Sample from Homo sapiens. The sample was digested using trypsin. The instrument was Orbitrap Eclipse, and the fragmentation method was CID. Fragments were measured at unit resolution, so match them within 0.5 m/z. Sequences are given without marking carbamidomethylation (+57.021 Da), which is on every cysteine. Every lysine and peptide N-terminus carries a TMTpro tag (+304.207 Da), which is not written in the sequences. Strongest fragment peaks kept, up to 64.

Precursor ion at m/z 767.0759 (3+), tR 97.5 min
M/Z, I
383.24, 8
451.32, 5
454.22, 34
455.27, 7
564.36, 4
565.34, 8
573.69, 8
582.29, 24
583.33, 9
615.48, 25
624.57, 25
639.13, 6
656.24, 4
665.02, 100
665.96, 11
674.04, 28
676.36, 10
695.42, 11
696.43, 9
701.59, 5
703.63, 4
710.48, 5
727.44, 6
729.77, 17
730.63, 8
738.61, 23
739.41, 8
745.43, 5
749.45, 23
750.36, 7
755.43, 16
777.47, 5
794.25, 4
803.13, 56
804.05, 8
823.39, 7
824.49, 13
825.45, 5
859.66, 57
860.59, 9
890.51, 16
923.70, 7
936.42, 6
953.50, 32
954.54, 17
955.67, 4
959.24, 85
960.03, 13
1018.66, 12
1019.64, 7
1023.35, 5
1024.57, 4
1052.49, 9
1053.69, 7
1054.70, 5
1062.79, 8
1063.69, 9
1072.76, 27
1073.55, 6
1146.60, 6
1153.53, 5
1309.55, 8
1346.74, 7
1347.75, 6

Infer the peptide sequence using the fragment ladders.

Taking the precursor at m/z 767.0759 with its charge of 3+, we get a neutral mass of 2298.206 Da.

In the y series, reading runs from the C-terminus and begins at water plus a proton (19.018):
y 383.24: +364.22 = a gap of unknown composition
y 454.22: +70.98 = A
y 582.29: +128.07 = Q
y 695.42: +113.13 = L/I
y 824.49: +129.07 = E
y 953.50: +129.01 = E
y 1052.49: +98.99 = V
y 1153.53: +101.04 = T
Gap from the last y ion to MH+: 1145.68 = a gap of unknown composition

b series, reading in from the N-terminus, initial value a proton (1.007):
b 676.36: +675.35 = a gap of unknown composition
b 777.47: +101.11 = T
b 890.51: +113.04 = L/I
b 1018.66: +128.15 = Q
b 1146.60: +127.94 = Q
b 1346.74: +200.14 = a gap that could be A + E, or L/I + S, or T + V

Together the steps give <gap 675.35>TLQQTVEELQA<gap 364.22>, with each open stretch written as its mass. Mass does not tell L from I, so L stands for either.

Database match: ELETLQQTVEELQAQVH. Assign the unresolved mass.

675.35 Da is [TMTpro]-ELE, whose residues add up to 675.376.
364.22 Da is QVH, whose residues add up to 364.186.
Whole peptide: calculated 2298.203 Da, measured 2298.206.

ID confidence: near certain, 99%
Fragment annotation: 383.24 -> y3, 454.22 -> y4, 455.27 -> y4 isotope, 564.36 -> y5-H2O, 582.29 -> y5, 583.33 -> y5 isotope, 615.48 -> b8-H2O++, 624.57 -> b8++, 665.02 -> b9-H2O++, 674.04 -> b9++, 676.36 -> b3, 695.42 -> y6, 738.61 -> b10++, 749.45 -> a4, 777.47 -> b4, 803.13 -> b11++, 824.49 -> y7, 825.45 -> y7 isotope, 859.66 -> b12++, 890.51 -> b5, 923.70 -> b13++, 936.42 -> y8-NH3, 953.50 -> y8, 954.54 -> y8 isotope, 959.24 -> b14++, 1018.66 -> b6, 1019.64 -> b6 isotope, 1052.49 -> y9, 1063.69 -> b16-H2O++, 1072.76 -> b16++, 1146.60 -> b7, 1153.53 -> y10, 1346.74 -> b9, 1347.75 -> b9 isotope